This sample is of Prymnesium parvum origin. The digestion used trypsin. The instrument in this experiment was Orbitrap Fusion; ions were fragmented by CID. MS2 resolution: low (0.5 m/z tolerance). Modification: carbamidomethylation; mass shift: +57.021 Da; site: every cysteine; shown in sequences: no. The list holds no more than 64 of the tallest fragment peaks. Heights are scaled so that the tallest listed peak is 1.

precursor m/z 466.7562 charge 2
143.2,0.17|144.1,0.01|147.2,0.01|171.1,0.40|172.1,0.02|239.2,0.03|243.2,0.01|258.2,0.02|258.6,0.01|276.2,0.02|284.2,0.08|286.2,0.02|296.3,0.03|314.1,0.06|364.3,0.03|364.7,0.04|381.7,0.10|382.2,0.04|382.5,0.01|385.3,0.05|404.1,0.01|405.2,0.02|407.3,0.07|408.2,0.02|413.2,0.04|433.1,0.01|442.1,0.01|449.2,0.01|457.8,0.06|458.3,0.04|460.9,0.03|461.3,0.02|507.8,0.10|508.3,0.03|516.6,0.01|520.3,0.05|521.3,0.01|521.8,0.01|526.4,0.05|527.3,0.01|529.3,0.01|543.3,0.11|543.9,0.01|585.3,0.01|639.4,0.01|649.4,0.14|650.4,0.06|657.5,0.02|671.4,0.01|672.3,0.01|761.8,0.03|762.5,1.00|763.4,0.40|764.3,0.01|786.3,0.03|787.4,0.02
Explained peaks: 762.5 y6, 763.4 y6 isotope, 171.1 b2, 143.2 a2, 649.4 y5, 381.7 y6^2, 284.2 b3, 407.3 y3, 650.4 y5 isotope, 457.8 precursor-H2O^2, 520.3 y4, 526.4 b5, 385.3 a4, 413.2 b4, 786.3 b7, 508.3 b5-H2O, 276.2 y2, 258.2 y2-H2O, 657.5 b6, 408.2 y3 isotope, 787.4 b7 isotope, 527.3 b5 isotope, 521.3 y4 isotope
What it could be:
- AVLELMEK, confident
Modifications: none
Chemical formula: C41H73N9O13S
Mass error: -7.5 ppm
Bond coverage: 6 of 7
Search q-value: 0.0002
From protein: Elongation factor Tu (AB1Y20_009925, A0AB34K1T4)
Position in protein: 244-251
Species: Prymnesium parvum